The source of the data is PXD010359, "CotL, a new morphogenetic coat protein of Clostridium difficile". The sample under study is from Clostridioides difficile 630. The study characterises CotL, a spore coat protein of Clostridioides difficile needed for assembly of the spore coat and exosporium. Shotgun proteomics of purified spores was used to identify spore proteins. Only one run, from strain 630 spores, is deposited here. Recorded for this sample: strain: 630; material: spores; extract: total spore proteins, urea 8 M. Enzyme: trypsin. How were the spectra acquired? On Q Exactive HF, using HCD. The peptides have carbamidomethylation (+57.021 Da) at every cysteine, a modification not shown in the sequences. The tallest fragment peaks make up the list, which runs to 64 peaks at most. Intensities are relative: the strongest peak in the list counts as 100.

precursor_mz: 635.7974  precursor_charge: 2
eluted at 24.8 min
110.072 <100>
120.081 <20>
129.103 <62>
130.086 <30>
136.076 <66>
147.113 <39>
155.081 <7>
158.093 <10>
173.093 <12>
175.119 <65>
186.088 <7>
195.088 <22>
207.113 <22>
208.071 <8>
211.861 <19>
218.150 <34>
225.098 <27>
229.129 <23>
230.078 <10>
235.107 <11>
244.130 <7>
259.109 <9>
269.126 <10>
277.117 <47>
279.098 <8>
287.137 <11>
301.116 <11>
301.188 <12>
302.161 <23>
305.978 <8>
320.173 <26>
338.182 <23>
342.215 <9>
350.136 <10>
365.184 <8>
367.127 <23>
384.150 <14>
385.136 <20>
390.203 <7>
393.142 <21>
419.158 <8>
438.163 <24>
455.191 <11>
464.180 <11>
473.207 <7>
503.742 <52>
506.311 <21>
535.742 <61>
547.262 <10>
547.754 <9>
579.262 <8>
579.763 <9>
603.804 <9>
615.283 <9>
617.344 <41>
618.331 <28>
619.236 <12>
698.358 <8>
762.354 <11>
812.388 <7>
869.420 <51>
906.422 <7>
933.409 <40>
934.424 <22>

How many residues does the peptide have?
The peptide has 11 residues.

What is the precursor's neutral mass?
In daltons, 1269.580, from (m/z − 1.00728) × 2.

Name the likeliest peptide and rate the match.
  LSHGNFSYM[Oxidation]AK (very high, 99%)

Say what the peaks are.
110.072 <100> [immonium H]
120.081 <20> [immonium F]
129.103 <62> [y1-H2O]
130.086 <30> [y1-NH3]
136.076 <66> [immonium Y]
147.113 <39> [y1]
155.081 <7> [?]
158.093 <10> [?]
173.093 <12> [?]
175.119 <65> [?]
186.088 <7> [?]
195.088 <22> [?]
207.113 <22> [?]
208.071 <8> [?]
211.861 <19> [?]
218.150 <34> [y2]
225.098 <27> [?]
229.129 <23> [?]
230.078 <10> [?]
235.107 <11> [?]
244.130 <7> [?]
259.109 <9> [?]
269.126 <10> [?]
277.117 <47> [?]
279.098 <8> [?]
287.137 <11> [?]
301.116 <11> [?]
301.188 <12> [y3-CH4SO]
302.161 <23> [?]
305.978 <8> [?]
320.173 <26> [b3-H2O]
338.182 <23> [b3]
342.215 <9> [?]
350.136 <10> [?]
365.184 <8> [y3]
367.127 <23> [?]
384.150 <14> [?]
385.136 <20> [?]
390.203 <7> [?]
393.142 <21> [?]
419.158 <8> [?]
438.163 <24> [?]
455.191 <11> [?]
464.180 <11> [?]
473.207 <7> [?]
503.742 <52> [y9-CH4SO^2+]
506.311 <21> [?]
535.742 <61> [y9^2+]
547.262 <10> [?]
547.754 <9> [?]
579.262 <8> [y10^2+]
579.763 <9> [y10^2+ iso1]
603.804 <9> [prec-CH4SO^2+]
615.283 <9> [y5]
617.344 <41> [?]
618.331 <28> [?]
619.236 <12> [?]
698.358 <8> [?]
762.354 <11> [y6]
812.388 <7> [?]
869.420 <51> [y8-CH4SO]
906.422 <7> [b8]
933.409 <40> [y8]
934.424 <22> [?]

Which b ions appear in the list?
b3 and b8.

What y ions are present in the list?
y1, y2, y3, y5, y6, y8, y9 and y10.